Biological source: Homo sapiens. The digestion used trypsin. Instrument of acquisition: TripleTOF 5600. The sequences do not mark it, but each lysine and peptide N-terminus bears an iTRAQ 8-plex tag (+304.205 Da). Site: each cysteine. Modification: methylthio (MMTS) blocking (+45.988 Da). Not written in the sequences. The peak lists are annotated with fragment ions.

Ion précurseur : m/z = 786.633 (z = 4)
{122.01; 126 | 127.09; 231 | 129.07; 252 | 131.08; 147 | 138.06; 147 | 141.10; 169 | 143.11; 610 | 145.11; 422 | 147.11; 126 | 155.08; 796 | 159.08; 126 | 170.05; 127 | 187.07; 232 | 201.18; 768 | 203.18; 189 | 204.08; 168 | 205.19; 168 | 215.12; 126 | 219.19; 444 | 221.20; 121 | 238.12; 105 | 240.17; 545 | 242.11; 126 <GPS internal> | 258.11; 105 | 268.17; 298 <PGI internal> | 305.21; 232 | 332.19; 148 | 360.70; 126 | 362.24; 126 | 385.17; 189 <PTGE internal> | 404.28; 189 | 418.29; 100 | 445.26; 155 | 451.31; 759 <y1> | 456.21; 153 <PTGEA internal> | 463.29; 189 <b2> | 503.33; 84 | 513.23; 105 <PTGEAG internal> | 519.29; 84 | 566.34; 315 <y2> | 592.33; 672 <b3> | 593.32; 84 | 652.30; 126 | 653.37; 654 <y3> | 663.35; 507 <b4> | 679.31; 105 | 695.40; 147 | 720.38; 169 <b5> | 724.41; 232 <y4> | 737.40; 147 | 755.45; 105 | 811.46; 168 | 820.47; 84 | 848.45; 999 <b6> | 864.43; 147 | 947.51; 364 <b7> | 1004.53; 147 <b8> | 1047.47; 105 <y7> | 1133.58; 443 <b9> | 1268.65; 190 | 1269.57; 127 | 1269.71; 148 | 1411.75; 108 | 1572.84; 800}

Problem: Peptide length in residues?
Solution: Its length is 27 residues.

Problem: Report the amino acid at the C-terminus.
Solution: Lysine, written K.

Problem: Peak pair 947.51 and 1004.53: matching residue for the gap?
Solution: The gap comes to 57.02. The residue that fits is glycine (G), residue mass 57.02.

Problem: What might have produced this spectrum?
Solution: {"GTEAGQVGEPGIPTGEAGPSCSSASDK": "secure"}

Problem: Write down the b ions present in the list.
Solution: b2, b3, b4, b5, b6, b7, b8 and b9.

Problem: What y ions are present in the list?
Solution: y1, y2, y3, y4 and y7.

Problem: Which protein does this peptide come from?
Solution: Protein phosphatase 1G (PPM1G, O15355), residues 221 to 247.